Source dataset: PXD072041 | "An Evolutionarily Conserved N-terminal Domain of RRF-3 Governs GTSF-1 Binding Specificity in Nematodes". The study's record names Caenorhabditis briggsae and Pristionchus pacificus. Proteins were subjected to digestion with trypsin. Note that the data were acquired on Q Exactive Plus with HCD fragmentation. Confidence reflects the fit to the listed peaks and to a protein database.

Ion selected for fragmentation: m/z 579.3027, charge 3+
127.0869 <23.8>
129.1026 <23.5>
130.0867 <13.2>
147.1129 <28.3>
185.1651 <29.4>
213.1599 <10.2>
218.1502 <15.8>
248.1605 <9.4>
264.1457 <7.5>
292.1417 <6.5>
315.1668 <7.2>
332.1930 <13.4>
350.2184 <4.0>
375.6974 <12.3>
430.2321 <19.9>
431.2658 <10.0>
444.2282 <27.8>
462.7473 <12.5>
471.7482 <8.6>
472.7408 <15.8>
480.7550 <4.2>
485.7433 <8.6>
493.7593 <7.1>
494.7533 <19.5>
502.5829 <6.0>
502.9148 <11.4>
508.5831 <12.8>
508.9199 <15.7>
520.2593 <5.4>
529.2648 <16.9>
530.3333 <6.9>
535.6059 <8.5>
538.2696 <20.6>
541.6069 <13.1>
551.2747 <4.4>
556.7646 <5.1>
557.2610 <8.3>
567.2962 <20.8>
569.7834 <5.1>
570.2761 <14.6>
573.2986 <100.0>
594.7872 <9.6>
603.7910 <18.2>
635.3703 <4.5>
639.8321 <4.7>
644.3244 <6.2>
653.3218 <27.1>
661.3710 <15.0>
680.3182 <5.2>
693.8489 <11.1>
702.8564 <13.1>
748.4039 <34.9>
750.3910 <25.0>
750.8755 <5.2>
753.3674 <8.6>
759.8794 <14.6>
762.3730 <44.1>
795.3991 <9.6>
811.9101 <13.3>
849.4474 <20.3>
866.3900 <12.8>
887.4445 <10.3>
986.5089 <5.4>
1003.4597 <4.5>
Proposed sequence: IVHREDHTSMVVNAK (0.99)
Mods: none
Theoretical neutral mass: 1734.8835 Da
Error: +1.6 ppm
Share of listed intensity explained: 76%
Bond coverage: 13 of 14
Neutral mass: 1734.886 Da
Annotation: 129.1026 y1-H2O, 130.0867 y1-NH3, 147.1129 y1, 185.1651 a2, 213.1599 b2, 218.1502 y2, 315.1668 y3-NH3, 332.1930 y3, 350.2184 b3, 375.6974 b6^2, 431.2658 y4, 444.2282 b7^2, 485.7433 b8-H2O^2, 493.7593 y9^2, 494.7533 b8^2, 508.5831 y13^3, 508.9199 y13^3 isotope, 529.2648 b9-H2O^2, 530.3333 y5, 538.2696 b9^2, 541.6069 y14^3, 551.2747 y10^2, 573.2986 precursor-H2O^3, 594.7872 b10-H2O^2, 603.7910 b10^2, 635.3703 b5, 644.3244 b11-H2O^2, 653.3218 b11^2, 661.3710 y6, 693.8489 y12^2, 702.8564 b12^2, 748.4039 y7, 750.3910 b6, 750.8755 b13-H2O^2, 753.3674 y13-H2O^2, 759.8794 b13^2, 762.3730 y13^2, 795.3991 b14^2, 811.9101 y14^2, 849.4474 y8, 887.4445 b7, 986.5089 y9